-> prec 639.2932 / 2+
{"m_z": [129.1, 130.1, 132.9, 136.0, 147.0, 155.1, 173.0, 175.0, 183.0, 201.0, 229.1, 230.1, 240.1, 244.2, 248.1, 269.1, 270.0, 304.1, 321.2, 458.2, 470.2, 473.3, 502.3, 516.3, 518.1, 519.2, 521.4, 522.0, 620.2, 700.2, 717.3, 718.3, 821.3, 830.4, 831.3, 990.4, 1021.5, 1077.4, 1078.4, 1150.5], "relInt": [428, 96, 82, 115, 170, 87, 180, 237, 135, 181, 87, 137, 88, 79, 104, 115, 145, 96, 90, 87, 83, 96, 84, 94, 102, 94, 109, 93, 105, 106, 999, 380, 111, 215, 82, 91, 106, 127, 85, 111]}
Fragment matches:
y1 +R 175.0
y2 +E 304.1
y4 +NT 519.2
y5 +T 620.2
y6 +P 717.3
y7 +L 830.4
y8 +C[Carbamidomethyl] 990.4
y9 +S 1077.4
b2 +EA 201.0
y4-17 502.3
y6-17 700.2
b2-18 183.0
b3-18 270.0
a2 173.0
y6 iso1 718.3
y7 iso1 831.3
y9 iso1 1078.4
Candidate peptides:
* EASC[Carbamidomethyl]LPTNTER | 0.99
PTMs: carbamidomethylation on C4; Calculated mass: 1276.5718 Da; Precursor error: +0.1 ppm; Explained intensity: 56%; Cleavages seen: 8 of 10; Taxon: Homo sapiens; Measured neutral mass: 1276.572 Da; Residues whose order the peaks leave open: E1-A2, N8-T9

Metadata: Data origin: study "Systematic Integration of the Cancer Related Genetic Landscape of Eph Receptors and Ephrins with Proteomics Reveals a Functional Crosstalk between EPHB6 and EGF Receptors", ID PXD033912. The sample is from Homo sapiens. Conditions of this sample: strain: HEK293 Flp-In T-REx; material: cells; extract: streptavidin pulldown (BioID). Which instrument? Orbitrap Fusion. Fragments were measured at unit resolution, so match them within 0.5 m/z.